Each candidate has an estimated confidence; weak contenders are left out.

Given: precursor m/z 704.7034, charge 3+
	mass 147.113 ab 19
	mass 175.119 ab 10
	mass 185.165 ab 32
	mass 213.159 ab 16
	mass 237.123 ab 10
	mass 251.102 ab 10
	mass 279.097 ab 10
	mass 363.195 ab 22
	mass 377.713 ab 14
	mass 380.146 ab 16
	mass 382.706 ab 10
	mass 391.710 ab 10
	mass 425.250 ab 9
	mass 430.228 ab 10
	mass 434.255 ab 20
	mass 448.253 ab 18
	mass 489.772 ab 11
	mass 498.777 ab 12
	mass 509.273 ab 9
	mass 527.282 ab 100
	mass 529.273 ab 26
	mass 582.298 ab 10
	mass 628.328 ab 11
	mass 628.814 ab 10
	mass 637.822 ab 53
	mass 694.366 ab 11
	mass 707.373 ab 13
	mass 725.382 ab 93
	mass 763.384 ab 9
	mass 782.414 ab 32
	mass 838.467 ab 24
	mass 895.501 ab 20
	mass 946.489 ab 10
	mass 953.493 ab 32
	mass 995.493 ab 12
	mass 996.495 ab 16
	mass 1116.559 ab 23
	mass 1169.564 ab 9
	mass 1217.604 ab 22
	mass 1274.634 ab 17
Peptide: EKRDPGVITYDLPTPPGEK
Confidence: near certain
Modifications: none
Chemical formula: C94H150N24O31
Calculated monoisotopic mass: 2111.0899 Da
Precursor mass error: -0.7 ppm
Intensity explained: 84%
Bond coverage: 11 of 18
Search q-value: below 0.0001
Order not fixed by the main ion series: E1-D4, P5-V7, P16-E18
Peak annotations: y1 = 147.113, internal VI-CO = 185.165, internal VI = 213.159, internal YD-CO = 251.102, internal YD = 279.097, y7 2+ = 363.195, internal TYD = 380.146, b7-H2O 2+ = 382.706, b7 2+ = 391.710, y4 = 430.228, b8 2+ = 448.253, b9-H2O 2+ = 489.772, b9 2+ = 498.777, y5-H2O = 509.273, y5 = 527.282, b4 = 529.273, y6 = 628.328, b11-H2O 2+ = 628.814, b11 2+ = 637.822, b12 2+ = 694.366, y7-H2O = 707.373, y7 = 725.382, b7 = 782.414, y8 = 838.467, b8 = 895.501, y9 = 953.493, y10 = 1116.559, y11 = 1217.604, b11 = 1274.634

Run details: Species in the dataset: Homo sapiens and Mus musculus. Proteins were proteolysed with trypsin. Source instrument: Q Exactive.